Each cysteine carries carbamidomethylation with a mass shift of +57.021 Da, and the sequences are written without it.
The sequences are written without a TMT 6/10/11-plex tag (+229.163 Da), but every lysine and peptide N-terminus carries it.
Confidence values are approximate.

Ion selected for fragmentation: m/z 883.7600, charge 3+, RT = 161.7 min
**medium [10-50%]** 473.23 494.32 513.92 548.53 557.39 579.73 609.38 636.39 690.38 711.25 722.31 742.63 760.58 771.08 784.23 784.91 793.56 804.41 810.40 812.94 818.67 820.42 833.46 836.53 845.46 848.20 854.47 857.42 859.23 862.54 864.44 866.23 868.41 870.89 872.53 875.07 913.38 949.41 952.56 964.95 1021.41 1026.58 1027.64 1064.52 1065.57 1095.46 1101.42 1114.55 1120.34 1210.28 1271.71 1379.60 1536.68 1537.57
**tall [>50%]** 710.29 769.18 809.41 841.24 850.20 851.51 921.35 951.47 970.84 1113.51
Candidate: HGESICLSPCNTLAAVTDDFGR
Assignment confidence: very strong, 99%
Modifications: only the fixed ones | Molecular formula: C108[13C]4H178N31[15N]O38S2 | Calculated monoisotopic mass: 2648.2526 Da | Mass error: +2.1 ppm | Cleavages seen: 10 of 21 | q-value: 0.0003 | Precursor neutral mass: 2648.258 Da | Residues whose order the peaks leave open: H1-I5, P9-T12, D19-R22
Annotation: 494.32 [y4]; 609.38 [y5]; 710.29 [y6]; 809.41 [y7]; 951.47 [y9]; 1064.52 [y10]; 1536.68 [y14]; 769.18 [y14(2+)]; 949.41 [y17(2+)]; 913.38 [b6]; 1026.58 [b7]; 513.92 [b7(2+)]; 557.39 [b8(2+)]; 793.56 [b12(2+)]; 850.20 [b13(2+)]; 921.35 [b15(2+)]; 970.84 [b16(2+)]; 1021.41 [b17(2+)]; 1095.46 [b8-H2O]; 1113.51 [b8 or y20(2+)]; 711.25 [y6 13C]; 810.40 [y7 13C]; 952.56 [y9 13C]

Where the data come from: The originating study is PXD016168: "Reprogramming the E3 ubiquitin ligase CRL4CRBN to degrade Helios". The sample analysed here came from Homo sapiens. Sample conditions: run type: fraction series; strain: Jurkat; material: cells; health: T-cell acute lymphoblastic leukemia cell line; time: 4 hours; tmt channels: vehicle (DMSO) x3, ALV1 1 µM, ALV2 1 µM; fraction: 7. The protease here was trypsin. Instrument: Orbitrap Fusion Lumos; fragmentation: CID. The fragment scans are low resolution (about ±0.5 m/z).